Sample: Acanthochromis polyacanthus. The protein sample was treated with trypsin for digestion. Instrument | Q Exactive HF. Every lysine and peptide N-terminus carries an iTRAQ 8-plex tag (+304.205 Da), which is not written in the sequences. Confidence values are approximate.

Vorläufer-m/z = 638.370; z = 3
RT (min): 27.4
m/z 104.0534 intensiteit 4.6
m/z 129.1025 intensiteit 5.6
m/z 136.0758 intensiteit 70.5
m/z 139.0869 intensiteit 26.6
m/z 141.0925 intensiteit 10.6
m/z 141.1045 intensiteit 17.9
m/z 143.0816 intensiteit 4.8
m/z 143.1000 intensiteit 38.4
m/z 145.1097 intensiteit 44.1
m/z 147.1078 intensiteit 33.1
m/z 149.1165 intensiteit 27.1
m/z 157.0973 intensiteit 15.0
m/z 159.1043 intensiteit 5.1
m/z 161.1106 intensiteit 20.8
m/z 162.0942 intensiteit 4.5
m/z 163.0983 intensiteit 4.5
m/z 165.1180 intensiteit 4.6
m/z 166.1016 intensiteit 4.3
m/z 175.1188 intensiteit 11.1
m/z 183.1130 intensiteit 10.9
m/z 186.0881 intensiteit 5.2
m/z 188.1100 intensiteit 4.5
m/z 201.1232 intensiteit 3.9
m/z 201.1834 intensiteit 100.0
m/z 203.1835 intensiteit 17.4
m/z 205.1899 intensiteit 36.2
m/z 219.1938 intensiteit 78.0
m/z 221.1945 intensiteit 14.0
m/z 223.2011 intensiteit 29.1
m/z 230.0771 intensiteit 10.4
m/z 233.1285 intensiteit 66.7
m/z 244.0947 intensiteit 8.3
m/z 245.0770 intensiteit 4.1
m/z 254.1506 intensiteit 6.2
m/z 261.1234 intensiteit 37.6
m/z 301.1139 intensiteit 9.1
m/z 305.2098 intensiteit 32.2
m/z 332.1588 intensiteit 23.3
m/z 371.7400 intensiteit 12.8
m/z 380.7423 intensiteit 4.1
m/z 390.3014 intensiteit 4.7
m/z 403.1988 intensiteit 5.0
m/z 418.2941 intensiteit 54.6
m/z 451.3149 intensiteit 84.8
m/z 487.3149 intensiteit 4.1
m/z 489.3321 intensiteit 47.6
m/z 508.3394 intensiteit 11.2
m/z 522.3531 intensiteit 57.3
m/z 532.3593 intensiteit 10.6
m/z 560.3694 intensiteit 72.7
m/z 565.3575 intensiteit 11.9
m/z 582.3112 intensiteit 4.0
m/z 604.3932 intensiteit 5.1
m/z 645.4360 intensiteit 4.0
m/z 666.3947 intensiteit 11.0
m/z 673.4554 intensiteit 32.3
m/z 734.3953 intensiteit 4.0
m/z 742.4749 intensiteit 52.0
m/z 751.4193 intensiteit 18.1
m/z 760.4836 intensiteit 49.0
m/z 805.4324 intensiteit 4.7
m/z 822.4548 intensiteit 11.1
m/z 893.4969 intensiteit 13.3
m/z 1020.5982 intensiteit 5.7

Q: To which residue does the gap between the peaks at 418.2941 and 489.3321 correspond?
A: Difference 71.0380, in line with alanine (A) (residue mass 71.0371).

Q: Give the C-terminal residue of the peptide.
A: K = lysine.

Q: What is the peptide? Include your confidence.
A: LAALSPYAANDAK, probability 0.99

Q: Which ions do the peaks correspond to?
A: [(136.0758, "imm Y"), (143.0816, "int. AA"), (183.1130, "int. LS-18"), (186.0881, "int. AN"), (201.1232, "int. LS"), (230.0771, "int. ND"), (233.1285, "int. PY-28"), (261.1234, "int. PY"), (301.1139, "int. AND"), (305.2098, "tag ion"), (332.1588, "int. PYA"), (390.3014, "a1"), (403.1988, "int. PYAA"), (418.2941, "b1"), (451.3149, "y1"), (489.3321, "b2"), (522.3531, "y2"), (560.3694, "b3"), (673.4554, "b4"), (734.3953, "y4-17"), (742.4749, "b5-18"), (751.4193, "y4"), (760.4836, "b5"), (805.4324, "y5-17"), (822.4548, "y5"), (893.4969, "y6"), (1020.5982, "b7")]

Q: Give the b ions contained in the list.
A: b1, b2, b3, b4, b5 and b7.

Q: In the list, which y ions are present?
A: y1, y2, y4, y5 and y6.

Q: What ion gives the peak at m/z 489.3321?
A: m/z 489.3321 represents b2, namely the first 2 residues (LA), charge 1+.

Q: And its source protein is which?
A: Transporter (A0A3Q1ENA1), residues 582 to 594.